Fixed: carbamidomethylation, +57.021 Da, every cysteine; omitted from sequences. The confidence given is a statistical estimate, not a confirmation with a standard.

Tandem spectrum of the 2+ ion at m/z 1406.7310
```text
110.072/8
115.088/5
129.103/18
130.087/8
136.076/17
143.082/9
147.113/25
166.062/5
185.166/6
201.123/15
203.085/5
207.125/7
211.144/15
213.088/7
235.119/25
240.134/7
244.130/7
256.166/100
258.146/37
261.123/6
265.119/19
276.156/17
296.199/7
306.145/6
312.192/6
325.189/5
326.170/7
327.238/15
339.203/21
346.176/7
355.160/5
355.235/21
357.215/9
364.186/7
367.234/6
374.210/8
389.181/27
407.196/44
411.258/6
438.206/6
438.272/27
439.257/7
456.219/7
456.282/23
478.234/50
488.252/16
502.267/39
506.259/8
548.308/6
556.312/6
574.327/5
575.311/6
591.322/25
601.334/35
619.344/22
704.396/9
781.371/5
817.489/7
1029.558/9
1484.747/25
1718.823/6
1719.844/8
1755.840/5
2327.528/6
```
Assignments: [(147.113, "y1"), (276.156, "y2"), (407.196, "y3"), (478.234, "y4"), (591.322, "y5"), (704.396, "y6"), (817.489, "y7"), (1029.558, "y9"), (143.082, "b2"), (256.166, "b3"), (355.235, "b4"), (456.282, "b5"), (619.344, "b6"), (129.103, "y1-H2O"), (130.087, "y1-NH3"), (258.146, "y2-H2O"), (389.181, "y3-H2O"), (438.272, "b5-H2O"), (601.334, "b6-H2O"), (115.088, "a2"), (327.238, "a4"), (201.123, "int. VT"), (203.085, "int. AM"), (207.125, "int. PH-CO"), (213.088, "int. PD"), (235.119, "int. PH"), (265.119, "int. TY"), (326.170, "int. PDI"), (346.176, "int. VTY-H2O"), (355.160, "int. PEQ"), (364.186, "int. VTY"), (439.257, "int. PDIL"), (110.072, "imm. H"), (136.076, "imm. Y")]
Suggested sequence: AALVTYVTAGFPHPEQTPDILLAMEK
Match probability: 0.99
Mods: none
Formula: C129H202N30O38S
Monoisotopic mass: 2811.4517 Da
Error: -1.5 ppm
Matched intensity: 71%
Bonds covered: 13 of 25
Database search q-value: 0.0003
Protein match: Tryptophan synthase (trp-3, P13228)
Stretches of unproven order: V7-T17, P18-D19

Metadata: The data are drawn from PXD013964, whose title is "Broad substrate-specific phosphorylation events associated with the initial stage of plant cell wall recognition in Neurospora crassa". Sample from Neurospora crassa. The sample: strain: FGSC 2489; genotype: wild type; medium: Vogel's salts, pre-grown on 2% sucrose; treatment: cellobiose; dose: 0.5%; time: 2 minute. Proteins were cut into peptides with trypsin. The instrument used was Q Exactive.